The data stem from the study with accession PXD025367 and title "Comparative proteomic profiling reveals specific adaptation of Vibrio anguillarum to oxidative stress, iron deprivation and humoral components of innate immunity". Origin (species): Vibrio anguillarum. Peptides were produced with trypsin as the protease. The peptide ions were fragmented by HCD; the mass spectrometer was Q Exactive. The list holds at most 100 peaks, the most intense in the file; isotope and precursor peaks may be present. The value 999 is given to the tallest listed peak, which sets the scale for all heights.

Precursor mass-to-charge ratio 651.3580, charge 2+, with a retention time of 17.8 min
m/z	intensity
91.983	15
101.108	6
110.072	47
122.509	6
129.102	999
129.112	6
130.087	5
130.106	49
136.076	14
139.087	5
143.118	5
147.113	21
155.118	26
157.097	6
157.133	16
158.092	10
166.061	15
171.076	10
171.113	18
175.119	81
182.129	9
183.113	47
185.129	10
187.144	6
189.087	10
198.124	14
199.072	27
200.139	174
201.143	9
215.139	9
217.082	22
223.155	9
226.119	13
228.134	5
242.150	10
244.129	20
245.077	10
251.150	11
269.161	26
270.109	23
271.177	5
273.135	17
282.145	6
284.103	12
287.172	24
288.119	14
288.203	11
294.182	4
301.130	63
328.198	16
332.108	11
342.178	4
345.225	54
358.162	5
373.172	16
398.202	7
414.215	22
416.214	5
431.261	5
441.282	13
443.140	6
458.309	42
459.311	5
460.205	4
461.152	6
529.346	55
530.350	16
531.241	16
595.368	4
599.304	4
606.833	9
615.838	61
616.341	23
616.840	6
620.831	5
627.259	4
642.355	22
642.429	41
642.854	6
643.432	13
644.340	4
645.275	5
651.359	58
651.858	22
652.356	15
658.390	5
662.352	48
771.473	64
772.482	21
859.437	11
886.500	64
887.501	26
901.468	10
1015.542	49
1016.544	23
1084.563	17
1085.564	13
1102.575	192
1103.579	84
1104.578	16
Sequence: AKSEDELALGLR (99%)
Chemical formula: C55H96N16O20 | Mass error: +2.1 ppm | Intensity explained: 51% | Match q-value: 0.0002 | Measured neutral mass: 1300.701 Da
Assignments: imm. K at 101.11; imm. R at 129.11; internal-LG-CO at 143.12; internal-LA-CO at 157.13; y1-NH3 at 158.09; internal-LG at 171.11; y1 at 175.12; b2-H2O at 182.13; b2-NH3 at 183.11; internal-LA at 185.13; internal-SE-CO at 189.09; internal-SE-H2O at 199.07; b2 at 200.14; b2 M+1 at 201.14; internal-SE at 217.08; internal-ALG at 242.15; internal-ED at 245.08; b3-H2O at 269.16; y2-NH3 at 271.18; b3 at 287.17; y2 at 288.20; y3-NH3 at 328.20; internal-SED at 332.11; y3 at 345.23; internal-DEL at 358.16; b4-H2O at 398.20; b4 at 416.21; y4-NH3 at 441.28; y4 at 458.31; y4 M+1 at 459.31; internal-KSED at 460.21; internal-SEDE at 461.15; y5 at 529.35; y5 M+1 at 530.35; b5 at 531.24; y11-H2O^2 at 606.83; y11^2 at 615.84; y11^2 M+1 at 616.34; y11^2 M+2 at 616.84; prec-H2O^2 at 642.36; y6 at 642.43; prec-H2O^2 M+1 at 642.85; y6 M+1 at 643.43; prec^2 at 651.36; prec^2 M+1 at 651.86; prec^2 M+2 at 652.36; y7 at 771.47; y7 M+1 at 772.48; y8 at 886.50; y8 M+1 at 887.50; y9 at 1015.54; y9 M+1 at 1016.54; y10-H2O at 1084.56; y10-H2O M+1 at 1085.56; y10 at 1102.58; y10 M+1 at 1103.58; y10 M+2 at 1104.58